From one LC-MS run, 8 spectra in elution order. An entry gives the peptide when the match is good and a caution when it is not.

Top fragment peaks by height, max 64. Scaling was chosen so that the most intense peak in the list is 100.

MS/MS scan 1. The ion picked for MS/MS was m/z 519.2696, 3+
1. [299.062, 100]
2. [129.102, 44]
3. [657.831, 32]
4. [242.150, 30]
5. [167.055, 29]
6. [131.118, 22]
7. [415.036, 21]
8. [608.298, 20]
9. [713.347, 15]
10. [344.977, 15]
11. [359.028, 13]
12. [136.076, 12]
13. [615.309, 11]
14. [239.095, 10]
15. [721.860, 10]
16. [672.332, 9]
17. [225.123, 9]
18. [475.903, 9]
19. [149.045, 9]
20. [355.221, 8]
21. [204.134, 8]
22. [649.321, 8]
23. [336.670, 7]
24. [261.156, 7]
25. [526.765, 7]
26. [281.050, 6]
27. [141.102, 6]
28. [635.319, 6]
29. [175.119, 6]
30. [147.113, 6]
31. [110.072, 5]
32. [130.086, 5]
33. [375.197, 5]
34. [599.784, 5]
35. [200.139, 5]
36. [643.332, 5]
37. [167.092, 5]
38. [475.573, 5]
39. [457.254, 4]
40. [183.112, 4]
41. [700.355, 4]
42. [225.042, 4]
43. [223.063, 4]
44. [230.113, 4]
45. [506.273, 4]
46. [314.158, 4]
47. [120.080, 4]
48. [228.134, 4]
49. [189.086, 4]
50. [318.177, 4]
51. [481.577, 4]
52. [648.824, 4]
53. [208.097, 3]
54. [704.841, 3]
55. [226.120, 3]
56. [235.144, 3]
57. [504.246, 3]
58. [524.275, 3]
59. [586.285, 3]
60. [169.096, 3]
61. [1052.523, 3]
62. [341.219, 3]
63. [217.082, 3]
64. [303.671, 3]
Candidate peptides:
1. IQVYSRHPAE[+57.0215]NGK (50%)
2. IQVYSRH[+57.0215]PAENGK (20%)
Peak identities, assuming the first:
110.072 imm H
129.102 y(1)-H2O
130.086 y(1)-NH3
136.076 imm Y
147.113 y(1)
204.134 y(2)
225.123 b(2)-NH3
242.150 b(2)
318.177 y(3)
336.670 y(6)++
341.219 b(3)
481.577 y(12)+++
504.246 y(4)
506.273 int VYSR
526.765 y(9)++
599.784 y(10)-NH3++
608.298 y(10)++
648.824 y(11)-H2O++
649.321 y(11)-NH3++
657.831 y(11)++
672.332 y(6)
713.347 y(12)-NH3++
721.860 y(12)++
1052.523 y(9)

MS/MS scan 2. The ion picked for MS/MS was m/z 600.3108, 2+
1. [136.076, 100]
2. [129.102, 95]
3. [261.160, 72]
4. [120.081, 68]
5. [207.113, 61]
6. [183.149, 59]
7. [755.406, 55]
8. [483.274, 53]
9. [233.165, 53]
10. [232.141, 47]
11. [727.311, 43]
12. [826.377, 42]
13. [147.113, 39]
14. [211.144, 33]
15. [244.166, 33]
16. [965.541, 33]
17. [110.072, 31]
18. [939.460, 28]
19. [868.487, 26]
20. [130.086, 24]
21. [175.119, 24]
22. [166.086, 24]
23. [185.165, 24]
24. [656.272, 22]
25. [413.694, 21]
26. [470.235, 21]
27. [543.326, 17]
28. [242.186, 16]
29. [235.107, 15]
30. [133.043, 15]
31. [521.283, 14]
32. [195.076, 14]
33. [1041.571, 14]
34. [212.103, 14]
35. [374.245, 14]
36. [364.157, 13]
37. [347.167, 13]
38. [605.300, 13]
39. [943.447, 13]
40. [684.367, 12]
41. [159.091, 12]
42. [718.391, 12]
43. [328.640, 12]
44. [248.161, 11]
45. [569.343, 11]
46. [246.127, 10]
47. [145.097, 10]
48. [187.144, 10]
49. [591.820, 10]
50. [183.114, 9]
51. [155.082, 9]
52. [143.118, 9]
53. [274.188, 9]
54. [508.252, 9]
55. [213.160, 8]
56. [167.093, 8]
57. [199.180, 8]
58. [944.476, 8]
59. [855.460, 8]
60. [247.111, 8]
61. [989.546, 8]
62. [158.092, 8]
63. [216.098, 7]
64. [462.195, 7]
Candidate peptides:
1. FLIVAH[+57.0215]DDGR (75%)
Peak identities:
110.072 imm H
120.081 imm F
158.092 y(1)-NH3
175.119 y(1)
232.141 y(2)
233.165 a(2)
261.160 b(2)
328.640 y(5)++
347.167 y(3)
364.157 y(6)++
374.245 b(3)
413.694 y(7)++
462.195 y(4)
470.235 y(8)++
656.272 y(5)
727.311 y(6)
826.377 y(7)
939.460 y(8)

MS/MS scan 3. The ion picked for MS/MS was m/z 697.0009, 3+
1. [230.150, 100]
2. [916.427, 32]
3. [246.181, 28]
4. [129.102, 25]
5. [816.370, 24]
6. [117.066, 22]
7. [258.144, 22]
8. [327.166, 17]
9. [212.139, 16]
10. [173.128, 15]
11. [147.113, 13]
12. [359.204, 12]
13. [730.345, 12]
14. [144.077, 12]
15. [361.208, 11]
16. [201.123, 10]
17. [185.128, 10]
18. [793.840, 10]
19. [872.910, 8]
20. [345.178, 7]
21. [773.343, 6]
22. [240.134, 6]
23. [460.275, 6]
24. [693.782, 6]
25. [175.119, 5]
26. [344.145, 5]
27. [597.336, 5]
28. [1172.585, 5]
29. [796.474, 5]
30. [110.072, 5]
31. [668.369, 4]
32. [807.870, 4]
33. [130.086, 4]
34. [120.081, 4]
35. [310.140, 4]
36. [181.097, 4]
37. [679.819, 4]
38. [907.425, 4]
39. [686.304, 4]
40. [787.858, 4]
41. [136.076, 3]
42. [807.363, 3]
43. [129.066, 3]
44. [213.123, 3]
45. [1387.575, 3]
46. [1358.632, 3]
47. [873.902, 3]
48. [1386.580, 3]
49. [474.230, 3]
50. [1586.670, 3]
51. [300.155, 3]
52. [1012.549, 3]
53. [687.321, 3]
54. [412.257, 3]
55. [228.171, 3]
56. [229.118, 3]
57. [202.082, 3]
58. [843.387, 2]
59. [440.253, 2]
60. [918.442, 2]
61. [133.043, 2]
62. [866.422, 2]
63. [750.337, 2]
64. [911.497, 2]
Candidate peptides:
1. EKMEAQ[+0.9840]QAQKSAEQPEQK (15%)
2. EKMEAQQAQKSAEQPEQ[+0.9840]K (15%)
3. EKMEAQQ[+0.9840]AQKSAEQPEQK (15%)
Peak identities, assuming the first:
129.102 y(1)-H2O
130.086 y(1)-NH3
147.113 y(1)
230.150 a(2)
240.134 b(2)-H2O
258.144 b(2)
843.387 b(15)++
907.425 y(16)-H2O++
916.427 y(8)
1172.585 y(10)

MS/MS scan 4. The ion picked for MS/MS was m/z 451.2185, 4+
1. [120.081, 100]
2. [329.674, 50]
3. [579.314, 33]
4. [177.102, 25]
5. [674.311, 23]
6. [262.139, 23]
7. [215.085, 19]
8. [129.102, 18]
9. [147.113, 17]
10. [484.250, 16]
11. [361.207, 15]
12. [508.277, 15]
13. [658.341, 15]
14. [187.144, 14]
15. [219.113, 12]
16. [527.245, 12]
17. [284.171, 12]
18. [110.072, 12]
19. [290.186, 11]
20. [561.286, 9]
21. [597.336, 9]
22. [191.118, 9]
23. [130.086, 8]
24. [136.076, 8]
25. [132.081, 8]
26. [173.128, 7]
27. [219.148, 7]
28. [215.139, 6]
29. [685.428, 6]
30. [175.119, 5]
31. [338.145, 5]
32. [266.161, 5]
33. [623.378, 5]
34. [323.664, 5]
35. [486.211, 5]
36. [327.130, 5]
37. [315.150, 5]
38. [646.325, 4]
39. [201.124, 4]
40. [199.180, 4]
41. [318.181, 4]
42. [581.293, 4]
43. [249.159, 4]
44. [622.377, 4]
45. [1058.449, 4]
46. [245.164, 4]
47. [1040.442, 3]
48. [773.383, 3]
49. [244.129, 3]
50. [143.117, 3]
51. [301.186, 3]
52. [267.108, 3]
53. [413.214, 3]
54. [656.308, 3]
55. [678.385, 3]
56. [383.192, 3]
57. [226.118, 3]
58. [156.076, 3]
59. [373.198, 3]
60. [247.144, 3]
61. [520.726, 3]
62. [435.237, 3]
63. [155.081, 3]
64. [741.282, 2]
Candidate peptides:
1. [+57.0215]-FLQEHGSDSFLAEHK (70%)
Peak identities:
110.072 imm H
120.081 imm F
129.102 y(1)-H2O
130.086 y(1)-NH3
147.113 y(1)
177.102 a(1)
266.161 y(2)-H2O
267.108 int EH
284.171 y(2)
290.186 a(2)
318.181 b(2)
338.145 int AEH
413.214 y(3)
484.250 y(4)
486.211 b(8)++
520.726 b(9)-H2O++
597.336 y(5)
1040.442 b(9)-H2O
1058.449 b(9)

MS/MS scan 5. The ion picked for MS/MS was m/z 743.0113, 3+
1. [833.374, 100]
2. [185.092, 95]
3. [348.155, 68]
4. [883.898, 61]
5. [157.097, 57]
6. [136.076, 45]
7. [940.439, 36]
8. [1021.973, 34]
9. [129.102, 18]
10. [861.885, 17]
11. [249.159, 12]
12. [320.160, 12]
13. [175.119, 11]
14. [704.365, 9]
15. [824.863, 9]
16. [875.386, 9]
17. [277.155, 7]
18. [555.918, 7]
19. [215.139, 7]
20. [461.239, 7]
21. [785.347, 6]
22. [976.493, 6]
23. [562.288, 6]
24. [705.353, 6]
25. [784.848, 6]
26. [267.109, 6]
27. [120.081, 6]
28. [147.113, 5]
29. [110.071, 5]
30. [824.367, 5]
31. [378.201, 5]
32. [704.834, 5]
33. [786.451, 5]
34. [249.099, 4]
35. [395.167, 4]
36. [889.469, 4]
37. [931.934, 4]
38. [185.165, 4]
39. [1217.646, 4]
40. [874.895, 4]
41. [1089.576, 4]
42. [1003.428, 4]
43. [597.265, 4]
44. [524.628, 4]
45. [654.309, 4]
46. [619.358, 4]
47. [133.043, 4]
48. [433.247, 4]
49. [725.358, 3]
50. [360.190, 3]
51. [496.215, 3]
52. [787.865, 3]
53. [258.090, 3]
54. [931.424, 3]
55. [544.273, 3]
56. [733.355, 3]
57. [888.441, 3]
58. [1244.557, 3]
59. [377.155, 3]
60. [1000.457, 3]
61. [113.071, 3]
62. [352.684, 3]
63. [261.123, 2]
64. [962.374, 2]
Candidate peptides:
1. [+26.0157]-SAYITPC[+57.0215]TTSVSNDVC[+57.0215]NRR (80%)
Peak identities:
133.043 imm C(cam)
136.076 imm Y
157.097 a(2)
175.119 y(1)
185.092 b(2)
215.139 int IT
249.159 int YI-CO
258.090 int PC[+57.0215]
277.155 int YI
320.160 a(3)
348.155 b(3)
352.684 y(5)++
360.190 int YIT-H2O
378.201 int YIT
433.247 a(4)
461.239 b(4)
544.273 b(5)-H2O
562.288 b(5)
654.309 y(11)++
704.365 y(5)
704.834 y(12)++
784.848 y(13)++
785.347 y(13)++ isotope
824.367 y(14)-H2O++
824.863 y(14)-NH3++
833.374 y(14)++
874.895 y(15)-H2O++
875.386 y(15)-NH3++
883.898 y(15)++
931.934 y(16)-NH3++
940.439 y(16)++
1003.428 y(8)-NH3
1021.973 y(17)++

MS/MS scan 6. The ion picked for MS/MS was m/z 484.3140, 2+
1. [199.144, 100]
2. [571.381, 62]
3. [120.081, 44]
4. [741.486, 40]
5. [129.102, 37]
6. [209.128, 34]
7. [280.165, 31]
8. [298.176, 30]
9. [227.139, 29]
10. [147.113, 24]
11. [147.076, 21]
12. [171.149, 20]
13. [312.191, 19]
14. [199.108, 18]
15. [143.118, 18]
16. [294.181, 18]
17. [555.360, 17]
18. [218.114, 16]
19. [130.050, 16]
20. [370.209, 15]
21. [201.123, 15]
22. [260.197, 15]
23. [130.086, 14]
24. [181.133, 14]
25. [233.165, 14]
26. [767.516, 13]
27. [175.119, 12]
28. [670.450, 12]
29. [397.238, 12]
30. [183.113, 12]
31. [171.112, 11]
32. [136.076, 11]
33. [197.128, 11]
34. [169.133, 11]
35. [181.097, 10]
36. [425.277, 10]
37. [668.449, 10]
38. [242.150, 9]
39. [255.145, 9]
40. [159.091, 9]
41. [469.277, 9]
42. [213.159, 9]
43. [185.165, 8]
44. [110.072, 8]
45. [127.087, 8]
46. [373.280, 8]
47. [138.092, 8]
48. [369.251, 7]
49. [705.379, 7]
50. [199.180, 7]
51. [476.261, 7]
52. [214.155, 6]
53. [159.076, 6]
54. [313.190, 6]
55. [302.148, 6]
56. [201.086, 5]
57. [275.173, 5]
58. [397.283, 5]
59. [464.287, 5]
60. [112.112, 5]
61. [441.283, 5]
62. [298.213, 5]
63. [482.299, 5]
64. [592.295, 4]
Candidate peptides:
1. [+26.0157]-VTAVPTLLK (80%)
Peak identities:
129.102 y(1)-H2O
130.086 y(1)-NH3
143.118 int AV-CO
147.113 y(1)
169.133 int VP-CO
171.112 int AV
181.097 int PT-H2O
197.128 int VP
199.108 int PT
199.144 a(2)
209.128 b(2)-H2O
227.139 b(2)
260.197 y(2)
280.165 b(3)-H2O
294.181 int PTL-H2O
298.176 b(3)
312.191 int PTL
373.280 y(3)
425.277 int PTLL
571.381 y(5)
670.450 y(6)
741.486 y(7)

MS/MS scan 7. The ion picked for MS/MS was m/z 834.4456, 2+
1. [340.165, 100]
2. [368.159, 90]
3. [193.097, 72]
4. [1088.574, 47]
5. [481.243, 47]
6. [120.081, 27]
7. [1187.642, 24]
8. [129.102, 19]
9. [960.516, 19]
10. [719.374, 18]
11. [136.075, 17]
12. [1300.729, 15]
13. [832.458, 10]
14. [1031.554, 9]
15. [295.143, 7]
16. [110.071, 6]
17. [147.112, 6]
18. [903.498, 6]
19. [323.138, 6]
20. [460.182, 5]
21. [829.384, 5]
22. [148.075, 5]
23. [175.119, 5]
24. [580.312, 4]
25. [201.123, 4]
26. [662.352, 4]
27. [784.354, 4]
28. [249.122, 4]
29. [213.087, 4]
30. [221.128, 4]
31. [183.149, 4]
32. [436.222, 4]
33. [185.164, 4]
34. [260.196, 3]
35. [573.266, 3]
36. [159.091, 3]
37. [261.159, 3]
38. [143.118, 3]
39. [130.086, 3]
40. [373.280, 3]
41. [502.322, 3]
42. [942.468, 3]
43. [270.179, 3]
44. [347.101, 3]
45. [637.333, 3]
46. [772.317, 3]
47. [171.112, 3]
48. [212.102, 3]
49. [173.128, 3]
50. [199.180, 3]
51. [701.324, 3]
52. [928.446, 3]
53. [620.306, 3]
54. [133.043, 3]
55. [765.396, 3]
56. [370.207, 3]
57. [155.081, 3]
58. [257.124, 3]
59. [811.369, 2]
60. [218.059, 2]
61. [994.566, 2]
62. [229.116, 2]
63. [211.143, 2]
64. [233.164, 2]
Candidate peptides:
1. [+57.0215]-YFLVGAGAIGC[+57.0215]ELLK (70%)
Peak identities:
120.081 imm F
129.102 y(1)-H2O
130.086 y(1)-NH3
133.043 imm C(cam)
136.075 imm Y
143.118 int IG-CO
147.112 y(1)
171.112 int IG
193.097 a(1)
218.059 int GC[+57.0215]
233.164 int FL-CO
257.124 int GAGA
260.196 y(2)
261.159 int FL
270.179 int LVG
340.165 a(2)
347.101 int GC[+57.0215]E
368.159 b(2)
373.280 y(3)
460.182 int IGC[+57.0215]E
481.243 b(3)
502.322 y(4)
580.312 b(4)
637.333 b(5)
662.352 y(5)
719.374 y(6)
765.396 b(7)
832.458 y(7)
903.498 y(8)
960.516 y(9)
1031.554 y(10)
1088.574 y(11)
1187.642 y(12)
1300.729 y(13)

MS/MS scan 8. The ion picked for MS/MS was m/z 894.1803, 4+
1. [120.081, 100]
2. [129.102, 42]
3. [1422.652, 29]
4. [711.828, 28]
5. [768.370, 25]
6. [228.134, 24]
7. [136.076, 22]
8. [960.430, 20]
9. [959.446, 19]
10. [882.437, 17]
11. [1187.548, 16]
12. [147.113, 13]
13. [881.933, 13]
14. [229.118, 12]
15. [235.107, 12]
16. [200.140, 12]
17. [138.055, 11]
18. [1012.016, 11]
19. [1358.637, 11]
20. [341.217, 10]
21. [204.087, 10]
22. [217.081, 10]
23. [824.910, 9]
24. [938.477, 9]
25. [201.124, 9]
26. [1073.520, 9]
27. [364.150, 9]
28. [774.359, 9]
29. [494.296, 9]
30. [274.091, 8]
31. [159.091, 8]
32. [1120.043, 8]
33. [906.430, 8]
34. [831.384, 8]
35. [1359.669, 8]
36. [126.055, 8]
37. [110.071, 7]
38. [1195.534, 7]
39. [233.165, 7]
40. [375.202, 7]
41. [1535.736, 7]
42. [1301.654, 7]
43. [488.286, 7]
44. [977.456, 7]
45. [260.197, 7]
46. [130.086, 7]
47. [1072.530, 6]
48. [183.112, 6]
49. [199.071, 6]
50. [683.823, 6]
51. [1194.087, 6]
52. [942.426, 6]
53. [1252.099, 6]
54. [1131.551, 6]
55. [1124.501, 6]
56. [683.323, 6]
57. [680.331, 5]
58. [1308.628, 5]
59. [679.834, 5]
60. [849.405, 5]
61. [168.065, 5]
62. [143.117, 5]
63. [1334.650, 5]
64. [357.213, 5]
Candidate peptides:
1. KLDTNSDGQLDFSEFLNLIGGLAM[+15.9949]AC[+57.0215]HDSFLK with an M+1 precursor (90%)
Modifications: oxidation on M24 and carbamidomethylation on C26 | Calculated mass: 3571.6963 Da | Share of listed intensity explained: 80% | Taxon: Homo sapiens
Peak identities:
110.071 imm H
120.081 imm F
129.102 y(1)-H2O
130.086 y(1)-NH3
147.113 y(1)
199.071 int DT-H2O
200.140 int LN-CO
201.124 int LD-CO
217.081 int DT
228.134 int LN
229.118 int LD
235.107 int FS
260.197 y(2)
341.217 int LNL
357.213 b(3)
364.150 int FSE
375.202 int FLN
488.286 int FLNL
494.296 y(4)
679.834 y(13)-CH4SO++
680.331 y(13)-CH4SO++ isotope
683.323 y(12)++
683.823 y(12)++ isotope
711.828 y(13)++
768.370 y(14)++
774.359 b(7)
824.910 y(15)++
831.384 b(8)
881.933 y(16)++
882.437 y(16)++ isotope
906.430 y(7)
938.477 y(17)++
942.426 b(9)-NH3
959.446 b(9)
960.430 y(8)-NH3
977.456 y(8)
1012.016 y(18)++
1072.530 b(10)
1120.043 y(20)++
1124.501 y(9)
1187.548 b(11)
1195.534 y(10)
1308.628 y(11)
1422.652 y(13)
1535.736 y(14)

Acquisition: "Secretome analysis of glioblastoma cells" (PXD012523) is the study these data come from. Sampled organism(s): Homo sapiens. The study asks which proteins glioblastoma cells secrete under hypoxia in a PERK-dependent way. Conditioned serum-free media from LN308 cells were collected after 72 h under hypoxia or normoxia, with or without the PERK inhibitor GSK2606414, and analysed by label-free shotgun proteomics. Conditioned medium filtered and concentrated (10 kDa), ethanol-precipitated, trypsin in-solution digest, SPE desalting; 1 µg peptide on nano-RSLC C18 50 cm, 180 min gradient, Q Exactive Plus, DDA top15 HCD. Sample conditions: strain: LN308 glioblastoma cell line; material: conditioned medium (secretome); medium: serum-free DMEM; extract: ethanol-precipitated proteins, tryptic digest. The protein sample was treated with trypsin for digestion. Which fragmentation method? HCD.